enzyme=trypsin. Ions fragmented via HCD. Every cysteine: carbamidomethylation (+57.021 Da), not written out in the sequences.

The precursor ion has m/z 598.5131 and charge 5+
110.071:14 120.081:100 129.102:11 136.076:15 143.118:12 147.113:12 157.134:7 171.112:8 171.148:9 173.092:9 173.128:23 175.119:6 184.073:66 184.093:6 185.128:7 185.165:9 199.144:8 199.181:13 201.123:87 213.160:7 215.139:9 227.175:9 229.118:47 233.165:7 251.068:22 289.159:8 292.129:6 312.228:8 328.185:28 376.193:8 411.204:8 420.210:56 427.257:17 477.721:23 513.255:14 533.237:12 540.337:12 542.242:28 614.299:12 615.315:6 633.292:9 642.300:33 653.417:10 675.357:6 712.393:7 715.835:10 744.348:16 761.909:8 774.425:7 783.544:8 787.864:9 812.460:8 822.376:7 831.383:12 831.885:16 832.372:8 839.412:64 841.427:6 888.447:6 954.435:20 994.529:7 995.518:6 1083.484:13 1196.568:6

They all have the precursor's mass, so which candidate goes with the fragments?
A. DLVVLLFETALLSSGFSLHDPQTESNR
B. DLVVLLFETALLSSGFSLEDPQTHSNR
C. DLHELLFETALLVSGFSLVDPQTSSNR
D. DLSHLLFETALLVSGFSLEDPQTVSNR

B

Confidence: 99%
Peaks accounted for: y1+ +R at 175.119 | y2+ +N at 289.159 | y3+ +S at 376.193 | y4+ +H at 513.255 | y5+ +T at 614.299 | y7+ +PQ at 839.412 | y7++ at 420.210 | y8+ +D at 954.435 | y8++ at 477.721 | y9+ +E at 1083.484 | y9++ at 542.242 | y10+ +L at 1196.568 | y11++ +S at 642.300 | y12++ +F at 715.835 | y13++ +G at 744.348 | y14++ +S at 787.864 | y15++ +S at 831.383 | b2+ +DL at 229.118 | b3+ +V at 328.185 | b4+ +V at 427.257 | b5+ +L at 540.337 | b6+ +L at 653.417 | y7-NH3+ at 822.376 | y7-H2O++ at 411.204 | y9-H2O++ at 533.237 | y11-H2O++ at 633.292 | a2+ at 201.123 | int(AL-CO) at 157.134 | int(VV-CO) at 171.148 | int(TA) at 173.092 | int(AL) at 185.128 | int(LV-CO) at 185.165 | int(VV) at 199.144 | int(LL-CO) at 199.181 | int(LV) at 213.160 | int(LL) at 227.175 | int(SGF) at 292.129 | int(LVV) at 312.228 | H immonium at 110.071 | F immonium at 120.081 | y15++ isotope at 831.885